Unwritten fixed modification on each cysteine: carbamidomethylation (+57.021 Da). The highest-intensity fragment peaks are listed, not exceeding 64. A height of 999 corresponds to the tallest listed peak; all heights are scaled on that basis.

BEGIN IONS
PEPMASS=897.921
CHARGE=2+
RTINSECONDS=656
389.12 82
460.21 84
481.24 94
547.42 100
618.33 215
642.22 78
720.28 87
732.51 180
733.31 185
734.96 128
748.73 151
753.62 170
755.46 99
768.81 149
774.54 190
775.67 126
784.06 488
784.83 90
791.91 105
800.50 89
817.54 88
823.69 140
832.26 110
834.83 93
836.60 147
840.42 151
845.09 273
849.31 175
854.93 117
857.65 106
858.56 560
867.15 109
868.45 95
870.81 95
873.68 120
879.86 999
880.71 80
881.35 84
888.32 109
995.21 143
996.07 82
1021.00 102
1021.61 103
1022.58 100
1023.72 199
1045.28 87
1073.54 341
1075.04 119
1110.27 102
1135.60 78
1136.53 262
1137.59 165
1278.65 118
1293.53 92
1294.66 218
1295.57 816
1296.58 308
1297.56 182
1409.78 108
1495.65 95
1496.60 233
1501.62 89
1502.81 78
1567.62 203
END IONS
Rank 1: NIASICNMGTN(deam)ASALEK
Posterior probability: 0.45
Alternative assignments: NIASICN(deam)MGTNASALEK, probability 0.45; N(deam)IASICNMGTNASALEK, probability 0.05
Same sequence; the site is what is uncertain.
Assignments for the leading candidate: [(389.12, "y3"), (460.21, "y4"), (481.24, "b5-H2O"), (547.42, "y5"), (618.33, "y6"), (642.22, "b6-NH3"), (733.31, "y7"), (784.06, "y15 2+"), (1136.53, "y11"), (1137.59, "y11 isotope"), (1496.60, "y14"), (1501.62, "b15-H2O"), (1502.81, "b15-H2O isotope"), (1567.62, "y15")]

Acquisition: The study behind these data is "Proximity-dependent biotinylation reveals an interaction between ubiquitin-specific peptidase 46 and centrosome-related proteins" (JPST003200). Sample origin: Mus musculus. The sample: strain: Neuro2a; material: cells; treatment: biotin; extract: streptavidin pull-down, SDS-PAGE gel slice, in-gel trypsin digest; method: nanoLC C18, LTQ-Orbitrap Velos Pro, data-dependent CID. Enzyme: trypsin. Fragment tolerance: 0.5 m/z.